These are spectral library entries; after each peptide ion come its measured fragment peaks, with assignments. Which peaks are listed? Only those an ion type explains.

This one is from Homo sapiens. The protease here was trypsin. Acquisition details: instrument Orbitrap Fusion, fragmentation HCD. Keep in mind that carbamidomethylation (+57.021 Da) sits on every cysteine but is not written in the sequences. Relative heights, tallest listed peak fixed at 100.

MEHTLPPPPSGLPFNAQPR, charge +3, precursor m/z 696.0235
<peak mz="120.080" i="8"/> = F immonium
<peak mz="255.144" i="4"/> = y2-NH3
<peak mz="272.172" i="4"/> = y2
<peak mz="346.165" i="4"/> = b6-H2O 2+
<peak mz="355.172" i="15"/> = b6 2+
<peak mz="359.172" i="4"/> = int(PFN)
<peak mz="394.691" i="5"/> = b7-H2O 2+
<peak mz="403.698" i="18"/> = b7 2+
<peak mz="415.219" i="12"/> = y7 2+
<peak mz="452.225" i="8"/> = b8 2+
<peak mz="481.187" i="4"/> = b4-H2O
<peak mz="499.197" i="4"/> = b4
<peak mz="533.274" i="4"/> = int(PPPPSG)
<peak mz="558.271" i="6"/> = int(PFNAQ)
<peak mz="584.291" i="5"/> = a5
<peak mz="585.310" i="17"/> = y5
<peak mz="594.268" i="12"/> = b5-H2O
<peak mz="612.283" i="14"/> = b5
<peak mz="640.840" i="8"/> = y12 2+
<peak mz="709.337" i="15"/> = b6
<peak mz="732.381" i="19"/> = y6
<peak mz="806.387" i="6"/> = b7
<peak mz="829.433" i="100"/> = y7
<peak mz="903.444" i="5"/> = b8
<peak mz="999.534" i="4"/> = y9
<peak mz="1086.574" i="10"/> = y10
<peak mz="1144.548" i="6"/> = b11
<peak mz="1165.616" i="7"/> = y11-H2O
<peak mz="1166.604" i="4"/> = y11-NH3
<peak mz="1183.629" i="33"/> = y11
<peak mz="1280.684" i="6"/> = y12
Assignment confidence: 0.99

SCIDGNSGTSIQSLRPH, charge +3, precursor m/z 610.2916
<peak mz="156.076" i="13"/> = y1
<peak mz="201.123" i="9"/> = int(SI)
<peak mz="220.075" i="16"/> = a2
<peak mz="235.118" i="9"/> = y2-H2O
<peak mz="248.070" i="77"/> = b2
<peak mz="253.130" i="27"/> = y2
<peak mz="287.100" i="9"/> = int(DGN)
<peak mz="357.225" i="11"/> = int(SLR)
<peak mz="374.130" i="8"/> = int(DGNS)
<peak mz="409.231" i="17"/> = y3
<peak mz="522.316" i="12"/> = y4
<peak mz="591.818" i="6"/> = y11 2+
<peak mz="592.320" i="7"/> = y5-NH3
<peak mz="677.354" i="8"/> = y13 2+
<peak mz="719.398" i="7"/> = y6-H2O
<peak mz="720.382" i="14"/> = y6-NH3
<peak mz="734.860" i="14"/> = y14 2+
<peak mz="737.404" i="100"/> = y6
<peak mz="850.492" i="30"/> = y7
<peak mz="937.515" i="42"/> = y8
<peak mz="1038.571" i="16"/> = y9
<peak mz="1078.560" i="6"/> = y10-NH3
<peak mz="1095.602" i="32"/> = y10
<peak mz="1182.611" i="12"/> = y11
Assignment confidence: 0.99

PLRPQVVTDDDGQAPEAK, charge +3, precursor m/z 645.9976
<peak mz="129.102" i="20"/> = y1-H2O
<peak mz="130.087" i="5"/> = y1-NH3
<peak mz="147.113" i="14"/> = y1
<peak mz="175.118" i="6"/> = b3-H2O 2+
<peak mz="189.087" i="5"/> = int(TD-CO)
<peak mz="217.082" i="9"/> = int(TD)
<peak mz="218.149" i="19"/> = y2
<peak mz="226.120" i="7"/> = int(PQ)
<peak mz="227.103" i="10"/> = int(PE)
<peak mz="296.683" i="29"/> = b5 2+
<peak mz="298.141" i="16"/> = int(APE)
<peak mz="346.217" i="31"/> = b6 2+
<peak mz="367.243" i="13"/> = b3
<peak mz="395.752" i="15"/> = b7 2+
<peak mz="444.245" i="74"/> = y4
<peak mz="447.139" i="7"/> = int(TDDD)
<peak mz="515.284" i="35"/> = y5
<peak mz="592.356" i="52"/> = b5
<peak mz="626.309" i="7"/> = y6-NH3
<peak mz="663.428" i="42"/> = a6
<peak mz="691.428" i="100"/> = b6
<peak mz="700.368" i="28"/> = y7
<peak mz="762.498" i="23"/> = a7
<peak mz="790.496" i="31"/> = b7
<peak mz="815.390" i="14"/> = y8
<peak mz="930.420" i="21"/> = y9
<peak mz="1006.554" i="8"/> = b9
<peak mz="1045.440" i="25"/> = y10
<peak mz="1128.479" i="8"/> = y11-H2O
<peak mz="1129.459" i="7"/> = y11-NH3
<peak mz="1146.479" i="33"/> = y11
Assignment confidence: 0.99

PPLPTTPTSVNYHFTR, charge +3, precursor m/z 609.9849
<peak mz="120.081" i="6"/> = F immonium
<peak mz="136.076" i="24"/> = Y immonium
<peak mz="171.113" i="13"/> = int(PT-CO)
<peak mz="175.119" i="14"/> = y1
<peak mz="181.097" i="20"/> = int(PT-H2O)
<peak mz="183.149" i="29"/> = int(PL-CO)
<peak mz="195.113" i="10"/> = b2
<peak mz="199.108" i="13"/> = int(PT)
<peak mz="211.144" i="13"/> = int(PL)
<peak mz="276.166" i="12"/> = y2
<peak mz="280.651" i="22"/> = y4 2+
<peak mz="282.145" i="25"/> = int(PTT-H2O)
<peak mz="285.134" i="6"/> = int(HF)
<peak mz="300.154" i="7"/> = int(PTT)
<peak mz="308.197" i="25"/> = b3
<peak mz="362.182" i="8"/> = y5 2+
<peak mz="419.202" i="10"/> = y6 2+
<peak mz="423.235" i="50"/> = y3
<peak mz="468.739" i="5"/> = y7 2+
<peak mz="506.298" i="8"/> = b5
<peak mz="507.591" i="7"/> = y13 3+
<peak mz="507.922" i="7"/> = y13 3+ 13C
<peak mz="512.254" i="7"/> = y8 2+
<peak mz="543.268" i="6"/> = y4-NH3
<peak mz="560.295" i="72"/> = y4
<peak mz="579.351" i="6"/> = a6
<peak mz="589.337" i="19"/> = b6-H2O
<peak mz="602.795" i="7"/> = y10-NH3 2+
<peak mz="604.309" i="6"/> = precursor-NH3 3+
<peak mz="607.346" i="52"/> = b6
<peak mz="652.825" i="10"/> = y11-H2O 2+
<peak mz="653.324" i="12"/> = y11-H2O 2+ 13C
<peak mz="661.830" i="15"/> = y11 2+
<peak mz="723.359" i="50"/> = y5
<peak mz="752.372" i="6"/> = y13-NH3 2+
<peak mz="760.882" i="22"/> = y13 2+
<peak mz="787.437" i="17"/> = b8-H2O
<peak mz="805.446" i="16"/> = b8
<peak mz="820.377" i="10"/> = y6-NH3
<peak mz="837.401" i="100"/> = y6
<peak mz="874.469" i="36"/> = b9-H2O
<peak mz="892.479" i="30"/> = b9
<peak mz="936.470" i="19"/> = y7
<peak mz="963.551" i="6"/> = a10
<peak mz="991.541" i="13"/> = b10
<peak mz="1006.484" i="6"/> = y8-NH3
<peak mz="1023.500" i="35"/> = y8
<peak mz="1105.586" i="15"/> = b11
<peak mz="1124.551" i="19"/> = y9
<peak mz="1204.576" i="10"/> = y10-NH3
<peak mz="1221.602" i="62"/> = y10
<peak mz="1322.645" i="8"/> = y11
Assignment confidence: 0.99

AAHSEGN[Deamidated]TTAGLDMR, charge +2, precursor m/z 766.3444
<peak mz="175.118" i="11"/> = y1
<peak mz="209.104" i="11"/> = int(AH)
<peak mz="262.130" i="12"/> = b3-H2O
<peak mz="280.141" i="66"/> = b3
<peak mz="306.160" i="100"/> = y2
<peak mz="367.170" i="18"/> = b4
<peak mz="591.296" i="16"/> = y5
<peak mz="686.306" i="31"/> = y13-H2O 2+
<peak mz="695.306" i="47"/> = y13 2+
<peak mz="757.345" i="31"/> = precursor-H2O 2+
<peak mz="763.377" i="12"/> = y7
<peak mz="864.426" i="72"/> = y8
<peak mz="979.447" i="14"/> = y9
<peak mz="1036.478" i="56"/> = y10
<peak mz="1165.506" i="45"/> = y11
<peak mz="1226.511" i="10"/> = b13
<peak mz="1252.547" i="89"/> = y12
Assignment confidence: 0.99